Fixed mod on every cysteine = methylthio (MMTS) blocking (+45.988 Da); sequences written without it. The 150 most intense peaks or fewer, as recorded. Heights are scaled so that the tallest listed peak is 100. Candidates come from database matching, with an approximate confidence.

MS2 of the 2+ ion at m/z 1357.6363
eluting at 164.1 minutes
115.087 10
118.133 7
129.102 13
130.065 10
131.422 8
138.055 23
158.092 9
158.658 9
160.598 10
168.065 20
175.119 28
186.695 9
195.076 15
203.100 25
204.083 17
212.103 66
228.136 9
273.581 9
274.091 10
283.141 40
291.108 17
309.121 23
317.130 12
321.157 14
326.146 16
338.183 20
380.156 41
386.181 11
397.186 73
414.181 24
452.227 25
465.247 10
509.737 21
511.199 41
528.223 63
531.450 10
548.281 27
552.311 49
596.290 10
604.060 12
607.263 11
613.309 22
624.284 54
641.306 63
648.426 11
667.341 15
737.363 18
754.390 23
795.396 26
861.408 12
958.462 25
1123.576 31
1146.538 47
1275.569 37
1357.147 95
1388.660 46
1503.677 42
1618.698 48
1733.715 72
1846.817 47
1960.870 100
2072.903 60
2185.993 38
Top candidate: NPNAMLINLDDDLESTYQDTLYR
Posterior probability: 0.99
PTMs: none; Formula: C116H180N30O43S; Theoretical neutral mass: 2713.2541 Da; Explained intensity: 68%; Backbone bonds with an ion: 19 of 22; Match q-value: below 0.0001; Precursor neutral mass: 2713.258 Da; Stretches of unproven order: N1-P2, S15-T16, T20-L21
Assignments: 158.09: y(1)-NH3, 175.12: y(1), 195.08: b(2)-NH3, 212.10: b(2), 228.14: internal IN, 283.14: internal PNA, 309.12: b(3)-NH3, 317.13: internal NAM, 321.16: y(2)-NH3, 326.15: b(3), 338.18: y(2), 380.16: b(4)-NH3, 397.19: b(4), 414.18: internal PNAM, 511.20: b(5)-NH3, 528.22: b(5), 552.31: y(4), 613.31: a(6), 624.28: b(6)-NH3, 641.31: b(6), 667.34: y(5), 737.36: b(7)-NH3, 754.39: b(7), 795.40: y(6), 958.46: y(7), 1146.54: y(9), 1275.57: y(10), 1388.66: y(11), 1503.68: y(12), 1618.70: y(13), 1733.72: y(14), 1846.82: y(15), 1960.87: y(16)

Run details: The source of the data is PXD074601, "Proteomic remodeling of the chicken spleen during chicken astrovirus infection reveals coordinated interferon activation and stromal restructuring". Taxonomy: Gallus gallus. Experimental condition: strain: specific-pathogen-free White Leghorn; material: spleen; time: 4 days post-infection. Enzyme: trypsin. Which instrument? Q Exactive.